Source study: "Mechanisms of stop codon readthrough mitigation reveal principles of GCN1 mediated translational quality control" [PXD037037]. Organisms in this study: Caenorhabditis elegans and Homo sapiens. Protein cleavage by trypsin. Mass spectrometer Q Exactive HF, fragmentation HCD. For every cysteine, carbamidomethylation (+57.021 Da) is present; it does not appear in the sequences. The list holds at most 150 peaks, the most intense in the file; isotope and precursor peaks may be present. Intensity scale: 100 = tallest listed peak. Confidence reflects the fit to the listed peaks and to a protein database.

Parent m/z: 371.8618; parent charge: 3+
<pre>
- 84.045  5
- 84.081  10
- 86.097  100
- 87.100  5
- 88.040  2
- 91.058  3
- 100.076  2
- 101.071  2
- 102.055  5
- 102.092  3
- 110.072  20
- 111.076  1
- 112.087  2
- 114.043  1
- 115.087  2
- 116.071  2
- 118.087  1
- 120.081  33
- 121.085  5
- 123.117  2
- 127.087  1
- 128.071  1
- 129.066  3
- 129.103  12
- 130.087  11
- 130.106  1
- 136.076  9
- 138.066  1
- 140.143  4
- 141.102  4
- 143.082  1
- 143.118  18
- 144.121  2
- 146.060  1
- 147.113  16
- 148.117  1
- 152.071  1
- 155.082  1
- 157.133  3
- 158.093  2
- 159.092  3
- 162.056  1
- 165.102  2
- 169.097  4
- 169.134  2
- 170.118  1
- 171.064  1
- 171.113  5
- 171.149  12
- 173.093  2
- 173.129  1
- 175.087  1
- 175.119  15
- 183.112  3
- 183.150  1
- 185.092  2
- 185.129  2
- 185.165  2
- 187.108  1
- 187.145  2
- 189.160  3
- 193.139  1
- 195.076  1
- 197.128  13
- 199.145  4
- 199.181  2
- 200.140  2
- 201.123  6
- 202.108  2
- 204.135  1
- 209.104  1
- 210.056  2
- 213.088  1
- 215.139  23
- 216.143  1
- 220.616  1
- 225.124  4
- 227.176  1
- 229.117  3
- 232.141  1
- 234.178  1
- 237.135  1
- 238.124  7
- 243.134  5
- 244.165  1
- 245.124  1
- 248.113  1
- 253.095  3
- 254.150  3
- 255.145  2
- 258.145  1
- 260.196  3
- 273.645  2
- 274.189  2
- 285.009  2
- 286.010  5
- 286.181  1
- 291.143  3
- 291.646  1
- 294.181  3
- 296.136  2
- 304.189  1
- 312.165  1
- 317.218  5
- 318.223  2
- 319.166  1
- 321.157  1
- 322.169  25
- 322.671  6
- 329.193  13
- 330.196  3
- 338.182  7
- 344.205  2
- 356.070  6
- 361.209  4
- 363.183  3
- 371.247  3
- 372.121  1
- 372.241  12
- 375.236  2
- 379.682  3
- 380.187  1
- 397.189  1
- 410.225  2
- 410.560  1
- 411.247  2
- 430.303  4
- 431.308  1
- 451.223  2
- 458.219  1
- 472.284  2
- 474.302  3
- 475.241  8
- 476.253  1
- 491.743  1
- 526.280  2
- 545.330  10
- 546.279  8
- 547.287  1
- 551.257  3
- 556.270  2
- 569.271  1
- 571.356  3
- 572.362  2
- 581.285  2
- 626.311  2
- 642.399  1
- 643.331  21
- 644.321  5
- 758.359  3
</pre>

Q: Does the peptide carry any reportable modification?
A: No, none to report.

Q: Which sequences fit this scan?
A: IEIDPAHYR
Certainty: secure

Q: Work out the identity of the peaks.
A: 84.045 imm(E-H2O); 86.097 imm(L/I); 87.100 imm(L/I) isotope; 88.040 imm(D); 102.055 imm(E); 110.072 imm(H); 111.076 imm(H) isotope; 112.087 imm(R-NH3); 136.076 imm(Y); 141.102 PA-CO internal; 158.093 y(1)-NH3; 169.097 PA internal; 175.119 y(1); 185.092 DP-CO internal; 201.123 ID-CO internal; 209.104 AH internal; 213.088 DP internal; 215.139 a(2); 216.143 a(2) isotope; 225.124 b(2)-H2O; 229.117 ID internal; 238.124 y(3)++; 243.134 b(2); 273.645 y(4)++; 321.157 y(2)-NH3; 322.169 y(5)++; 322.671 y(5)++ isotope; 338.182 y(2); 379.682 y(6)++; 380.187 y(6)++ isotope; 458.219 y(3)-NH3; 475.241 y(3); 491.743 y(8)-H2O++; 546.279 y(4); 547.287 y(4) isotope; 626.311 y(5)-NH3; 643.331 y(5); 758.359 y(6)
Likely interfering peptide: SAHTATLLGLK, 3+, precursor 371.22. Ions: 147.113 y(1); 260.196 y(2); 296.136 b(3); 317.218 y(3); 430.303 y(4); 569.271 b(6)